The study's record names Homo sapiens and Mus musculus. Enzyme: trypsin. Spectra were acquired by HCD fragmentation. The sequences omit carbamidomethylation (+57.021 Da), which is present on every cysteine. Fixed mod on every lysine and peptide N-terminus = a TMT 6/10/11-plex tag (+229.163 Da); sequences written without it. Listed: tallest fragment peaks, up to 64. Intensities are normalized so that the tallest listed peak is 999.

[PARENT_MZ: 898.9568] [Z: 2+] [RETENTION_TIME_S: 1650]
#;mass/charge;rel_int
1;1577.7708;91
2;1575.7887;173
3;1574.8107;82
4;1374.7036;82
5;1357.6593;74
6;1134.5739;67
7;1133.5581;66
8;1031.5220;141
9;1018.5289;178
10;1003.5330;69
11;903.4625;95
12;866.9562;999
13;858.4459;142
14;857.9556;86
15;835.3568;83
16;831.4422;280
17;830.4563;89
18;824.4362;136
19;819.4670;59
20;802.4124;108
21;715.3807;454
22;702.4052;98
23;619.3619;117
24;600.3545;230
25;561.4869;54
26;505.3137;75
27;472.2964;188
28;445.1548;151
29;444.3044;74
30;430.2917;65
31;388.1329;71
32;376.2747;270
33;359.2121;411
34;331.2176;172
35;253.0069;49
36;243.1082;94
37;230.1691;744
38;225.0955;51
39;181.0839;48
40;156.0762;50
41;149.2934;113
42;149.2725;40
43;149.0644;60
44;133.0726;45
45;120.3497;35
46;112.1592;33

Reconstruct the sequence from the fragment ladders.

Precursor (2+) at m/z 898.9568: neutral mass 1795.899 Da.

Beginning at water plus a proton (19.018), read the y ions from the C-terminus:
y1 376.2747: +357.2569 = K(+229.16)
y2 505.3137: +129.0390 = E
y3 619.3619: +114.0482 = N
Spacing between the final y ion and MH+: 1177.54 = a stretch of undetermined residues

We read the b series from the N-terminus, starting from a proton (1.007):
b1 359.2121: +358.2048 = E with the terminal +229.16
b2 472.2964: +113.0843 = L/I
b3 600.3545: +128.0581 = Q
b4 715.3807: +115.0262 = D
b5 802.4124: +87.0317 = S
b6 903.4625: +101.0501 = T
b7 1031.5220: +128.0595 = Q

Across the two ladders, b 1031.5220 to the complement of y 619.3619: 147.03 = M(+15.99)

Sequence matched: ELQDSTQM[Oxidation]NEK (theoretical mass 1795.903 Da). The steps do not tell L from I, so the letters chosen there are not shown by the ladders.

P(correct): 0.99
Fragment ions: y1 +K = 376.2747, y2 +E = 505.3137, y3 +N = 619.3619, b1 +E = 359.2121, b2 +L = 472.2964, b3 +Q = 600.3545, b4 +D = 715.3807, b5 +S = 802.4124, b6 +T = 903.4625, b7 +Q = 1031.5220, y5-CH4SO = 830.4563, y7-CH4SO = 1018.5289, y8-CH4SO = 1133.5581, y10-CH4SO = 1374.7036, a1 = 331.2176, a2 = 444.3044, parent-CH4SO(2+) = 866.9562, intact tag = 230.1691